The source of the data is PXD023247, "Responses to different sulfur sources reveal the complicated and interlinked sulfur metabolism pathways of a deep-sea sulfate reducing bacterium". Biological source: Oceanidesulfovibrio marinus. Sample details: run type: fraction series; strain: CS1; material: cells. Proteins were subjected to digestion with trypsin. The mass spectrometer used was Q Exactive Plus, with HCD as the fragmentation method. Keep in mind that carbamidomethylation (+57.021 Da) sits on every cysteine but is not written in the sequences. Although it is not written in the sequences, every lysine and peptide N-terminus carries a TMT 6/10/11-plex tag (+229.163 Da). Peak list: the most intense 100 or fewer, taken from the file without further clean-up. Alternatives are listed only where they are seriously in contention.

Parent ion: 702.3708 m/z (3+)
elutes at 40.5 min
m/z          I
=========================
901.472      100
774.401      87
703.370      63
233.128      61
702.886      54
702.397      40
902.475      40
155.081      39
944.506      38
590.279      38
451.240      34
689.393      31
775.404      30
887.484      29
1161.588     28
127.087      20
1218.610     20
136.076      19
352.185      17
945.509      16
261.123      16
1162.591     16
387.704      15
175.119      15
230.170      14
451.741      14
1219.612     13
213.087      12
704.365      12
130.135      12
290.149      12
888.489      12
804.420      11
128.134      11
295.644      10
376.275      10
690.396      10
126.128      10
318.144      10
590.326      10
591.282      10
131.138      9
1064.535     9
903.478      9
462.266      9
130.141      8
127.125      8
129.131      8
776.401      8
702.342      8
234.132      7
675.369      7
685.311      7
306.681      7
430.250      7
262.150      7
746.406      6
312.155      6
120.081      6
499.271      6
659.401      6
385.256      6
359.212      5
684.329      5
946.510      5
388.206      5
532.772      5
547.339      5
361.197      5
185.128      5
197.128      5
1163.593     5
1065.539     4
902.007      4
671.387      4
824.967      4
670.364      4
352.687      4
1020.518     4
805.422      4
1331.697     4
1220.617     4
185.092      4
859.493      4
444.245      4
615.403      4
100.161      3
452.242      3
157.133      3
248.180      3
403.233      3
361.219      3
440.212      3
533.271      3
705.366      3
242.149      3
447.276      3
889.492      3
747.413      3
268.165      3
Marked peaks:
m/z 175.119: y1
m/z 262.150: y2
m/z 361.219: y3
m/z 462.266: y4
m/z 590.326: y5
m/z 689.393: y6
m/z 804.420: y7
m/z 901.472: y8
m/z 451.240: y8++
m/z 1064.535: y9
m/z 532.772: y9++
m/z 1161.588: y10
m/z 1218.610: y11
m/z 1331.697: y12
m/z 359.212: b1
m/z 430.250: b2
m/z 590.279: b3
m/z 774.401: b5
m/z 887.484: b6
m/z 944.506: b7
m/z 671.387: y6-H2O
m/z 746.406: a5
m/z 859.493: a6
m/z 127.087: int(GP-CO)
m/z 155.081: int(GP)
m/z 157.133: int(LA-CO)
m/z 185.092: int(PD-CO)
m/z 185.128: int(LA)
m/z 213.087: int(PD)
m/z 233.128: int(PY-CO)
m/z 242.149: int(ALG)
m/z 261.123: int(PY)
m/z 268.165: int(LGP)
m/z 312.155: int(PDV)
m/z 318.144: int(GPY)
m/z 440.212: int(PDVQ)
m/z 136.076: immonium Y
m/z 230.170: cleaved tag
m/z 126.128: tag reporter
m/z 127.125: tag reporter
m/z 128.134: tag reporter
m/z 129.131: tag reporter
m/z 130.135: tag reporter
m/z 130.141: tag reporter
m/z 131.138: tag reporter
m/z 234.132: int(PY-CO) isotope
m/z 451.741: y8++ isotope
m/z 452.242: y8++ 2nd isotope
m/z 533.271: y9++ isotope
m/z 591.282: b3 isotope
m/z 690.396: y6 isotope
m/z 747.413: a5 isotope
m/z 775.404: b5 isotope
m/z 776.401: b5 2nd isotope
m/z 805.422: y7 isotope
m/z 888.489: b6 isotope
m/z 889.492: b6 2nd isotope
m/z 902.475: y8 isotope
m/z 903.478: y8 2nd isotope
m/z 945.509: b7 isotope
m/z 946.510: b7 2nd isotope
m/z 1065.539: y9 isotope
m/z 1162.591: y10 isotope
m/z 1163.593: y10 2nd isotope
m/z 1219.612: y11 isotope
m/z 1220.617: y11 2nd isotope
Possible sequences: {"EACLALGPYPDVQTVSR": "99%"}
Elemental formula: C89[13C]4H150N23[15N]O29S
Mass error: +3.8 ppm
Intensity explained: 74%
Backbone bonds with an ion: 15 of 16
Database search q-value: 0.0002
Protein: Endonuclease MutS2 (mutS2, A0A6P1ZJC9)
Protein positions: 29-45
Taxon: Oceanidesulfovibrio marinus
Residues whose order the peaks leave open: L4-A5